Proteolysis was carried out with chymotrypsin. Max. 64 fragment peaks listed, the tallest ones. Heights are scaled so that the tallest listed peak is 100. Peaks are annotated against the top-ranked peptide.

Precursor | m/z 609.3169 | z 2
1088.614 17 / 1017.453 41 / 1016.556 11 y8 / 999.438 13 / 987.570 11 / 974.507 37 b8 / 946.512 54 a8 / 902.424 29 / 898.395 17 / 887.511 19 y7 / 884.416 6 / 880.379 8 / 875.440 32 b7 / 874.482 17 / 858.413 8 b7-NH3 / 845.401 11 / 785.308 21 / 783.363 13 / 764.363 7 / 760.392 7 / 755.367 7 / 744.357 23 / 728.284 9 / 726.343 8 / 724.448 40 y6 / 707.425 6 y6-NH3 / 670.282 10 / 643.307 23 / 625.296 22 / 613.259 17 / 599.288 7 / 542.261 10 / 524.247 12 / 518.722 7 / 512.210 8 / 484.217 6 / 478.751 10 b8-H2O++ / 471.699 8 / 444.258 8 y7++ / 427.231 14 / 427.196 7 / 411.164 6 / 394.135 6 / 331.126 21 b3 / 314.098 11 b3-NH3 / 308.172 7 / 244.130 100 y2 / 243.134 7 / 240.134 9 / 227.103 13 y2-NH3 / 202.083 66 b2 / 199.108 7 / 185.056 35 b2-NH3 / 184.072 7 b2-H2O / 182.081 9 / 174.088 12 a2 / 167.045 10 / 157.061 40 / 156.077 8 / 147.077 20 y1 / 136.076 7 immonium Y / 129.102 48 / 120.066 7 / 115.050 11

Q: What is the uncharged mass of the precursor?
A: Neutral mass = 2 × (m/z − 1.00728) = 1216.619 Da.

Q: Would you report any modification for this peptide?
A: Nope.

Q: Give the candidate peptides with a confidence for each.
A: SNEYPRKVPQ, probability 99%

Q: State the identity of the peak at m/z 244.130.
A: m/z 244.130 is assigned as y2, that is, the last 2 residues (PQ), charge 1+.

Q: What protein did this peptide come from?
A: Cytochrome b-c1 complex subunit 1, mitochondrial (ucr-1, P98080), residues 243 to 252.

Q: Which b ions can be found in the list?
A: b2, b3, b7 and b8.